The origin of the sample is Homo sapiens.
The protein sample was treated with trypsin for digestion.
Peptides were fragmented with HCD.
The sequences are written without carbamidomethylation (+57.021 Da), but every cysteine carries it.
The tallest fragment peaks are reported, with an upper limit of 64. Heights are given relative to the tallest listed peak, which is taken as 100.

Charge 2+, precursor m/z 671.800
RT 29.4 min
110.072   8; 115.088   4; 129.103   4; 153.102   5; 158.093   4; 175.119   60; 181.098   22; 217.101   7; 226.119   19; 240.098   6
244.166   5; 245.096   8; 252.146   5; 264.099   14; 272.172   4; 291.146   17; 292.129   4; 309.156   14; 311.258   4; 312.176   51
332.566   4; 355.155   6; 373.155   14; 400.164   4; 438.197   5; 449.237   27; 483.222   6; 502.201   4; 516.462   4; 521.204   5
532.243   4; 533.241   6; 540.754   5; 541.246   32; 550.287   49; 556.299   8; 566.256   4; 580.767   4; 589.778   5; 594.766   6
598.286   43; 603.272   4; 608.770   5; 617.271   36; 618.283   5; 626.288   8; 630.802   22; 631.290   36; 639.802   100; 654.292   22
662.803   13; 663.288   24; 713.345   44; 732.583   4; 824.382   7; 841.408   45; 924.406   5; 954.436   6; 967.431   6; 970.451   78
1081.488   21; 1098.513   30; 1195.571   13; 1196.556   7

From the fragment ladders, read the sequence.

At charge 2+, a precursor m/z of 671.800 gives a neutral mass of 1341.585 Da.

y series read C-terminus first; origin at water plus a proton (19.018):
y1 175.119: +156.101 = R
y2 312.176: +137.057 = H
y3 449.237: +137.061 = H
y4 550.287: +101.050 = T
y5 713.345: +163.058 = Y
y6 841.408: +128.063 = Q
y7 970.451: +129.043 = E
y8 1098.513: +128.062 = Q
y9 1195.571: +97.058 = P
The whole peptide (MH+) lies 147.02 above the last y ion, matching M(+15.99)

Starting from a proton (1.007), the b series reads from the N-terminus:
b2 245.096: +244.089 = possibly D + E, or M(+15.99) + P (order not shown)
b3 373.155: +128.059 = Q
b4 502.201: +129.046 = E

With a calculated mass of 1341.588 Da, M[+15.9949]PQEQYTHHR is the matched peptide.

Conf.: secure
Labelled peaks:
110.072  immonium H
158.093  y1-NH3
175.119  y1
181.098  b2-CH4SO
217.101  a2
226.119  int. PQ
245.096  b2
292.129  int. QY
309.156  b3-CH4SO
312.176  y2
373.155  b3
438.197  b4-CH4SO
449.237  y3
483.222  int. PQEQ
502.201  b4
540.754  y8-H2O²⁺
541.246  y8-NH3²⁺
550.287  y4
566.256  b5-CH4SO
589.778  y9-NH3²⁺
598.286  y9²⁺
639.802  precursor-CH4SO²⁺
662.803  precursor-H2O²⁺
663.288  precursor-NH3²⁺
713.345  y5
824.382  y6-NH3
841.408  y6
967.431  b8-CH4SO
970.451  y7
1081.488  y8-NH3
1098.513  y8
1195.571  y9